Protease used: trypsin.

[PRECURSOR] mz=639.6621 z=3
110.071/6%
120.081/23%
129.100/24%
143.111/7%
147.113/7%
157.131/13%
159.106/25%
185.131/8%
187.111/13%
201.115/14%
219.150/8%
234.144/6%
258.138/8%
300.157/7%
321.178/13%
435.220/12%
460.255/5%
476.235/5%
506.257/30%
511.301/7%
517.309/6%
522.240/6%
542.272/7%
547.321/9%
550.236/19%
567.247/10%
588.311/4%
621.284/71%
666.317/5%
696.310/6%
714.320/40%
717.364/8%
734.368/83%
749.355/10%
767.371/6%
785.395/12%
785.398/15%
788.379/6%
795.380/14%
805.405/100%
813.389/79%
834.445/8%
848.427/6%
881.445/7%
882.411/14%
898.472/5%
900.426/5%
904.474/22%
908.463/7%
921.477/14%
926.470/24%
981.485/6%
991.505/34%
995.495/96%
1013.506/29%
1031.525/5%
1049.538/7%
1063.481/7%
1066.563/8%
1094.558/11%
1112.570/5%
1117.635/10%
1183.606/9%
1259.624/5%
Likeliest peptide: FVGHTGDVLSVAIDANSSK - 0.99
PTMs: none
Formula: C83H133N23O29
Precursor mass error: +0.3 ppm
Bonds covered: 13 of 18
What each peak is: 110.071 imm H, 120.081 imm F, 147.113 y(1)+, 219.150 a(2)+, 234.144 y(2)+, 300.157 AID internal, 321.178 y(3)+, 435.220 y(4)+, 506.257 y(5)+, 542.272 b(5)+, 621.284 y(6)+, 696.310 b(7)-H2O+, 714.320 b(7)+, 734.368 y(7)+, 785.395 a(8)+, 788.379 y(8)-NH3+, 795.380 b(8)-H2O+, 805.405 y(8)+, 813.389 b(8)+, 904.474 y(9)+, 908.463 b(9)-H2O+, 926.470 b(9)+, 991.505 y(10)+, 995.495 b(10)-H2O+, 1013.506 b(10)+, 1094.558 b(11)-H2O+, 1112.570 b(11)+, 1183.606 b(12)+